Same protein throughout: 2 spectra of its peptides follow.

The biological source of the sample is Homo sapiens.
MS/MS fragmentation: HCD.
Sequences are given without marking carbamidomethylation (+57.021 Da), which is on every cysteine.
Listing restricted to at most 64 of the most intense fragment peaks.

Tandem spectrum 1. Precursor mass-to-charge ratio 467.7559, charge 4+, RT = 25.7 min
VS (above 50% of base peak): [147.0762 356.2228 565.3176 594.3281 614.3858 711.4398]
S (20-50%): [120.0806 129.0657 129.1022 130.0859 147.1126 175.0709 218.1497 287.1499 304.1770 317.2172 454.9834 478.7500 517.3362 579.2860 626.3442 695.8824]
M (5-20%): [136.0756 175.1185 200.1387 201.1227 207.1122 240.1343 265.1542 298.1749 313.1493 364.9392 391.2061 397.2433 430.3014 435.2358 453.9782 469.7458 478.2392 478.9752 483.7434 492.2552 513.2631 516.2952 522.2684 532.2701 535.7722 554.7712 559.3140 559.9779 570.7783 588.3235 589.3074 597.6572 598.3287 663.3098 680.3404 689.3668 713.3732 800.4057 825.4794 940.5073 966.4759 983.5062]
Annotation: y1 +K (147.1126); y2 +A (218.1497); y3 +V (317.2172); y4 +L (430.3014); y5 +S (517.3362); y6 +P (614.3858); y7 +P (711.4398); y7²⁺ (356.2228); y8 +N (825.4794); y9 +D (940.5073); y13²⁺ (695.8824); y14³⁺ +R (516.2952); y15³⁺ +F (565.3176); y16³⁺ +S (594.3281); b2 +SS (175.0709); b4 +FR (478.2392); b7 +PPQ (800.4057); b9²⁺ +KD (522.2684); b10²⁺ +N (579.2860); y1-H2O (129.1022); y1-NH3 (130.0859); y2-H2O (200.1387); y2-NH3 (201.1227); b9-H2O²⁺ (513.2631); b10-NH3²⁺ (570.7783); a2 (147.0762); internal-PSL (298.1749); internal-FR (304.1770); internal-SFR (391.2061); internal-PSLV (397.2433); Imm-F (120.0806)
Matches:
1) SSFRPPQKDNPPSLVAK | 99%

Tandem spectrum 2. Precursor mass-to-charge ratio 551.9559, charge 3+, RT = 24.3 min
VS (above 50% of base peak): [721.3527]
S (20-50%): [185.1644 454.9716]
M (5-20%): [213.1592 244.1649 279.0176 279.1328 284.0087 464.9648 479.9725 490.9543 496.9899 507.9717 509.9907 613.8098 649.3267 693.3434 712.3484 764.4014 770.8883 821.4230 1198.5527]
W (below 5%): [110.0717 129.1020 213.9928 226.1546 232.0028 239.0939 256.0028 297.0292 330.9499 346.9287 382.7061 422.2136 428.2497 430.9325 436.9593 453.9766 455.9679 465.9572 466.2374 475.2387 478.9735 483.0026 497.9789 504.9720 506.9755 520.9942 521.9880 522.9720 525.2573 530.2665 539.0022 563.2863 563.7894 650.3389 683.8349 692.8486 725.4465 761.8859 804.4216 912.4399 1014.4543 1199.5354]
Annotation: y2 +PK (244.1649); y10 (912.4399); y12²⁺ +GR (563.2863); y14²⁺ +AT (649.3267); y15²⁺ +S (692.8486); y16²⁺ +G (721.3527); y17²⁺ +V (770.8883); b2 +LV (213.1592); b5 +GSA (428.2497); b14²⁺ (613.8098); y1-H2O (129.1020); y2-H2O (226.1546); y15-H2O²⁺ (683.8349); y16-H2O²⁺ (712.3484); y17-H2O²⁺ (761.8859); a2 (185.1644)
Matches:
1) LVGSATGRPGGEGSPSPK | 99%

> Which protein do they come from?
Serine/threonine-protein kinase PAK 6 (PAK6, Q9NQU5).

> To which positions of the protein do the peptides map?
LVGSATGRPGGEGSPSPK (233-250), SSFRPPQKDNPPSLVAK (289-305).

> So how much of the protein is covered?
The protein has 681 residues and they cover 35 of them (5%).